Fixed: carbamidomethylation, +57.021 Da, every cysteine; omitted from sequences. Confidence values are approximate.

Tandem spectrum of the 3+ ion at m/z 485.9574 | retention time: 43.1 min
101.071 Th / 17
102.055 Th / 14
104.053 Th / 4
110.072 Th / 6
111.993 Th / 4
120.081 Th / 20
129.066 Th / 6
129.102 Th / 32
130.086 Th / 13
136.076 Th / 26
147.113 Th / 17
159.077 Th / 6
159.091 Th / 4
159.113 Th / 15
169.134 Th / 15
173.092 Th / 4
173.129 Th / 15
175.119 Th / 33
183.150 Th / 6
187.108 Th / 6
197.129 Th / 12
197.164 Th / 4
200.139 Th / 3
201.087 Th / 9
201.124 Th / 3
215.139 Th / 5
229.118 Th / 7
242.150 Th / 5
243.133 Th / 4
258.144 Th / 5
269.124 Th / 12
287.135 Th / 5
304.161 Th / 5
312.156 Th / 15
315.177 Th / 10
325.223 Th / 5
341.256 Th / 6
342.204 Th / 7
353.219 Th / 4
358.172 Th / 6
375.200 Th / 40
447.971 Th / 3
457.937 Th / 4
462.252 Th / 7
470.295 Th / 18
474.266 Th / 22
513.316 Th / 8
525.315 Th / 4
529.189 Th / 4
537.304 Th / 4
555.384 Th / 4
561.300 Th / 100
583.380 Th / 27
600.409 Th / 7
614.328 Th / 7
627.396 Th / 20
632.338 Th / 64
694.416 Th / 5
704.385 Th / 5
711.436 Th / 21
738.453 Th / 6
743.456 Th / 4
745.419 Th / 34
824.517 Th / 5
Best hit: KIVEIQLASVAER
Est. probability: 0.99
Mods: none | Chemical formula: C64H114N18O20 | Calculated mass: 1454.8457 Da | Precursor error: +3.2 ppm | Explained intensity: 62% | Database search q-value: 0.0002 | Protein match: Chaperone protein ClpB (clpB, S6A8C1) | Order taken from the database: K1-V3
Assigned peaks: 175.119 [y1], 304.161 [y2], 375.200 [y3], 474.266 [y4], 561.300 [y5], 632.338 [y6], 745.419 [y7], 341.256 [b3], 470.295 [b4], 583.380 [b5], 711.436 [b6], 824.517 [b7], 287.135 [y2-NH3], 358.172 [y3-NH3], 614.328 [y6-H2O], 694.416 [b6-NH3], 555.384 [a5], 159.077 [internal AS], 159.113 [internal SV-CO], 173.092 [internal AE-CO], 187.108 [internal SV], 201.087 [internal AE], 201.124 [internal VE-CO], 215.139 [internal EI-CO], 229.118 [internal VE], 242.150 [internal IQ], 243.133 [internal EI], 258.144 [internal ASV], 342.204 [internal IVE], 101.071 [imm Q], 102.055 [imm E]

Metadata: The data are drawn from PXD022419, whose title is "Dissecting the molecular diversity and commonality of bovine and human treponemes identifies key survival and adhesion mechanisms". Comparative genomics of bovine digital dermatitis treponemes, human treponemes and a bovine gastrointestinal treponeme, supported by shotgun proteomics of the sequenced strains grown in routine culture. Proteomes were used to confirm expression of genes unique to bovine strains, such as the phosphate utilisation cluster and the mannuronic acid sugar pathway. For digestion, trypsin was used. Acquisition instrument: Q Exactive.